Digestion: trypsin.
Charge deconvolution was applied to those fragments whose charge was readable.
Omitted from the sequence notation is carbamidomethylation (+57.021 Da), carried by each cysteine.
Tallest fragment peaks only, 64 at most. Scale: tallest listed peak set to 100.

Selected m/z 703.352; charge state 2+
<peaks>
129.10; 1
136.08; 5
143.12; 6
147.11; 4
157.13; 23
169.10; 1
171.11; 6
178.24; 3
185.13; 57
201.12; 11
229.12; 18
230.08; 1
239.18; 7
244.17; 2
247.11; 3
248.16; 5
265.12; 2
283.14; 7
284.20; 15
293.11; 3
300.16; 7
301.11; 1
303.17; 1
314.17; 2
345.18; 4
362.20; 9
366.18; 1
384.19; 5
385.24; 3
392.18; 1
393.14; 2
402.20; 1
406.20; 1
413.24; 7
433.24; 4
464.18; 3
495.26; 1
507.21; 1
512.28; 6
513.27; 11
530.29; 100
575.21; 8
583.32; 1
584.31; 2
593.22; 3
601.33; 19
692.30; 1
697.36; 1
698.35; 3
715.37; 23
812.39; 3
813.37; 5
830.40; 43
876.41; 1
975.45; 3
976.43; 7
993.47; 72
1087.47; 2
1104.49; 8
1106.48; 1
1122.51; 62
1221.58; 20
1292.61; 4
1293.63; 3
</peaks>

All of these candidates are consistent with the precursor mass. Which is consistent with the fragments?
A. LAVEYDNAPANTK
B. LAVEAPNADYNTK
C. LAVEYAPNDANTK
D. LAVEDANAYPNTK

Choice A, LAVEYDNAPANTK. b and y ions that find a matching peak: 16 for A, 10 for B, 12 for C and 10 for D.

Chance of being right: 0.99
Peak identities:
| m/z | ion |
|---|---|
| 129.10 | y1-H2O |
| 136.08 | imm Y |
| 143.12 | int. AV-CO |
| 147.11 | y1 |
| 157.13 | a2 |
| 169.10 | int. AP |
| 171.11 | int. AV |
| 185.13 | b2 |
| 201.12 | int. VE-CO |
| 229.12 | int. VE |
| 230.08 | int. DN |
| 248.16 | y2 |
| 265.12 | int. EY-CO |
| 283.14 | int. NAP |
| 284.20 | b3 |
| 293.11 | int. EY |
| 300.16 | int. AVE |
| 301.11 | int. DNA |
| 345.18 | y3-NH3 |
| 362.20 | y3 |
| 384.19 | int. PANT |
| 385.24 | a4 |
| 392.18 | int. VEY |
| 393.14 | int. YDN |
| 413.24 | b4 |
| 433.24 | y4 |
| 464.18 | int. YDNA |
| 507.21 | int. VEYD |
| 512.28 | y5-H2O |
| 513.27 | y5-NH3 |
| 530.29 | y5 |
| 583.32 | y6-H2O |
| 584.31 | y6-NH3 |
| 601.33 | y6 |
| 697.36 | y7-H2O |
| 698.35 | y7-NH3 |
| 715.37 | y7 |
| 812.39 | y8-H2O |
| 813.37 | y8-NH3 |
| 830.40 | y8 |
| 876.41 | b8 |
| 975.45 | y9-H2O |
| 976.43 | y9-NH3 |
| 993.47 | y9 |
| 1104.49 | y10-H2O |
| 1122.51 | y10 |
| 1221.58 | y11 |
| 1292.61 | y12 |